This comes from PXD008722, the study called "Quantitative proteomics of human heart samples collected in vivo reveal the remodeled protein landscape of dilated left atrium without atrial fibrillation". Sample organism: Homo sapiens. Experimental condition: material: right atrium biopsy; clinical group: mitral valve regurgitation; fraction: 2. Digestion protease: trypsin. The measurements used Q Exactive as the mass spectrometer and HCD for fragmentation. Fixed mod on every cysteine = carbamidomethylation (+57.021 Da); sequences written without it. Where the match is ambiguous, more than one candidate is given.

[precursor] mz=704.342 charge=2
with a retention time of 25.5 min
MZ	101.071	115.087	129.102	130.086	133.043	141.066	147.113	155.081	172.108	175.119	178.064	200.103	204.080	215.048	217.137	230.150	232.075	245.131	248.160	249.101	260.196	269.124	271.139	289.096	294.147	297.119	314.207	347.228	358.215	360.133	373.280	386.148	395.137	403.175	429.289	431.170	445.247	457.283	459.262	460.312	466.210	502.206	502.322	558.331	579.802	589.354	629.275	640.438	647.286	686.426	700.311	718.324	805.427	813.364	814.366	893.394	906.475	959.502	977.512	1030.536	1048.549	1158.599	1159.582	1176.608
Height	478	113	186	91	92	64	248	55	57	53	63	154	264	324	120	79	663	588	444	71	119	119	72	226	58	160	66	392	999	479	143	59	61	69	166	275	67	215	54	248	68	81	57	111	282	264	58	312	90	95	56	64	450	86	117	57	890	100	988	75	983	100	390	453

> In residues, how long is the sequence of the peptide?
It contains 13 residues.

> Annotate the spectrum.
147.113 [y1] | 260.196 [y2] | 373.280 [y3] | 502.322 [y4] | 589.354 [y5] | 805.427 [y7] | 906.475 [y8] | 977.512 [y9] | 1048.549 [y10] | 1176.608 [y11] | 232.075 [b2] | 360.133 [b3] | 431.170 [b4] | 502.206 [b5] | 129.102 [y1-H2O] | 130.086 [y1-NH3] | 959.502 [y9-H2O] | 1030.536 [y10-H2O] | 1158.599 [y11-H2O] | 1159.582 [y11-NH3] | 579.802 [y11-H2O^2] | 204.080 [a2] | 403.175 [a4] | 172.108 [internal QA-CO] | 200.103 [internal QA] | 271.139 [internal QAA] | 289.096 [internal CQ] | 101.071 [immonium Q] | 133.043 [immonium C(cam)]

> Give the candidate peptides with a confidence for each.
ACQAATTDSELLK
Estimated confidence: 99%